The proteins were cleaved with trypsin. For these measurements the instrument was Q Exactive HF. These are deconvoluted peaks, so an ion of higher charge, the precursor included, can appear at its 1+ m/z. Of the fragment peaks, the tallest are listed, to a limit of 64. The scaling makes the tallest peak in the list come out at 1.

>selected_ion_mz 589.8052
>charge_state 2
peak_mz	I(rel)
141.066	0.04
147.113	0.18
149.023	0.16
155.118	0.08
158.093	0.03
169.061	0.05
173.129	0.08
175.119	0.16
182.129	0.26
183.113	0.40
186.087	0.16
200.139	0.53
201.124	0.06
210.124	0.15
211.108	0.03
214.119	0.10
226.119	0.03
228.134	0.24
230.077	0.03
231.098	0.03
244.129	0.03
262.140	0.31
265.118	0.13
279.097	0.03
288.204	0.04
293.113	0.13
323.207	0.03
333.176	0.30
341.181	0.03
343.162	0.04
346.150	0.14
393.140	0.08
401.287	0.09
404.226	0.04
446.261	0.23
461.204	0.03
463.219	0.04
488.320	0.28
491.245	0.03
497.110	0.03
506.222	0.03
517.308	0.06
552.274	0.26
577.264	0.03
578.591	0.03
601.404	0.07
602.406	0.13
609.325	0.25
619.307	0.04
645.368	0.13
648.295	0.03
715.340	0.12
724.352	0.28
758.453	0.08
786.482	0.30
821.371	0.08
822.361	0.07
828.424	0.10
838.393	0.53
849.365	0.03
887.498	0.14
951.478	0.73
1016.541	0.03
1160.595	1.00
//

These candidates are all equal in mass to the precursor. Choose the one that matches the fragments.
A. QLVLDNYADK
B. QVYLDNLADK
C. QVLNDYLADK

Which one? C, QVLNDYLADK. Match counts for b and y ions: 4 for A, 7 for B and 9 for C.

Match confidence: 99%
Peak labels:
147.113,y1
262.140,y2
333.176,y3
446.261,y4
609.325,y5
724.352,y6
838.393,y7
951.478,y8
228.134,b2
244.129,y2-18
821.371,y7-17
210.124,b2-18
211.108,b2-17
323.207,b3-18
552.274,b5-18
715.340,b6-18
828.424,b7-18
200.139,a2
230.077,internal ND
279.097,internal DY
343.162,internal LND
393.140,internal NDY
463.219,internal DYLA
506.222,internal LNDY